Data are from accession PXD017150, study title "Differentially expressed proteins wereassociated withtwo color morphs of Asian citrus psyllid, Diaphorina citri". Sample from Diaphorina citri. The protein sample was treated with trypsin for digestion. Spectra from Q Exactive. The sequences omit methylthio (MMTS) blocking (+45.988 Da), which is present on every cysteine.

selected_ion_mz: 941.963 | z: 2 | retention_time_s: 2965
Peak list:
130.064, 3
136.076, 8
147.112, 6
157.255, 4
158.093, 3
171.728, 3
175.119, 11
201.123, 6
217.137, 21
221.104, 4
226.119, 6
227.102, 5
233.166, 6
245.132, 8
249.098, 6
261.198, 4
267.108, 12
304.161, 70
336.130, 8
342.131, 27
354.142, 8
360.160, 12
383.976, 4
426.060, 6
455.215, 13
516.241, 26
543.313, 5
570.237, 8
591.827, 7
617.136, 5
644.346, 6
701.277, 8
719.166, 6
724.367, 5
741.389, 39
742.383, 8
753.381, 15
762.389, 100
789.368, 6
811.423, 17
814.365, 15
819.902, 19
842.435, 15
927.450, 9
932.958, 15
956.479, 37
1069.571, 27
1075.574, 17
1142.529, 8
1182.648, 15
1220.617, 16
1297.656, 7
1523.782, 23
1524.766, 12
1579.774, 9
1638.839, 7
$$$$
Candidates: {"MLDPEDLINTPKPDER": "firm"}
Calculated monoisotopic mass: 1881.9142 Da
Share of listed intensity explained: 73%
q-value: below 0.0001
Source protein: Alpha-actinin, sarcomeric-like (LOC103506762, A0A1S3CWW5)
Position in protein: 223-238
Residues whose order the peaks leave open: M1-L2, P4-D6, P11-K12, P13-D14
Assignments: [(158.093, "y(1)-NH3"), (175.119, "y(1)"), (217.137, "a(2)"), (227.102, "int PE"), (245.132, "b(2)"), (304.161, "y(2)"), (342.131, "int DPE"), (360.160, "b(3)"), (455.215, "int LDPE"), (516.241, "y(4)"), (591.827, "y(10)++"), (701.277, "b(6)"), (724.367, "y(6)-NH3"), (741.389, "y(6)"), (753.381, "y(13)-H2O++"), (762.389, "y(13)++"), (814.365, "b(7)"), (819.902, "y(14)++"), (842.435, "y(7)"), (927.450, "b(8)"), (932.958, "parent-H2O++"), (956.479, "y(8)"), (1069.571, "y(9)"), (1142.529, "b(10)"), (1182.648, "y(10)"), (1523.782, "y(13)"), (1579.774, "b(14)")]